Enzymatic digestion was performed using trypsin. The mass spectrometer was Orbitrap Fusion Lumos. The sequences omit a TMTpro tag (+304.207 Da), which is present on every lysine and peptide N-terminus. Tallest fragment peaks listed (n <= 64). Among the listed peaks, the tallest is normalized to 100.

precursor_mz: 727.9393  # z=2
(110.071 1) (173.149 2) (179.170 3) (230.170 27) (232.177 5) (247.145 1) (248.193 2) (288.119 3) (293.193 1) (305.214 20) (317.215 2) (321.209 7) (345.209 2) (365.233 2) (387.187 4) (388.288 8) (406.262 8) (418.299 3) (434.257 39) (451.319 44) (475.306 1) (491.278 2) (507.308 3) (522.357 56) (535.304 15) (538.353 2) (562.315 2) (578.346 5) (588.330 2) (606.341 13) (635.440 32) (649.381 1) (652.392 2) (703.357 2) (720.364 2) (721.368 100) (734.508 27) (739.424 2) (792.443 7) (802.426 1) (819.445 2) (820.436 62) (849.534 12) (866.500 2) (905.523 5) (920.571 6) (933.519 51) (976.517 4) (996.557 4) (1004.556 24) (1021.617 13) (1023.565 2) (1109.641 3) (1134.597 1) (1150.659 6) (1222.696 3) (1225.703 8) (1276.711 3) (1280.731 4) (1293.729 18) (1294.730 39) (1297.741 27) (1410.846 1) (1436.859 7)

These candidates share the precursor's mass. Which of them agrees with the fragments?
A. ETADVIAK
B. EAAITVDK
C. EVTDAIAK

Choose A, ETADVIAK. How many b and y ions match? 14 for A, 4 for B and 8 for C.

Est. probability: 99%
What each peak is:
b4: 721.368
b5: 820.436
y2: 522.357
b6: 933.519
y1: 451.319
b1: 434.257
y3: 635.440
y4: 734.508
b7: 1004.556
tag ion: 305.214
b2: 535.304
y7: 1021.617
b3: 606.341
y5: 849.534
a1: 406.262
a5: 792.443
y6: 920.571
a6: 905.523
a3: 578.346
int(TADV): 387.187
int(TAD): 288.119
a2: 507.308
b4-H2O: 703.357
b3-H2O: 588.330
b5-H2O: 802.426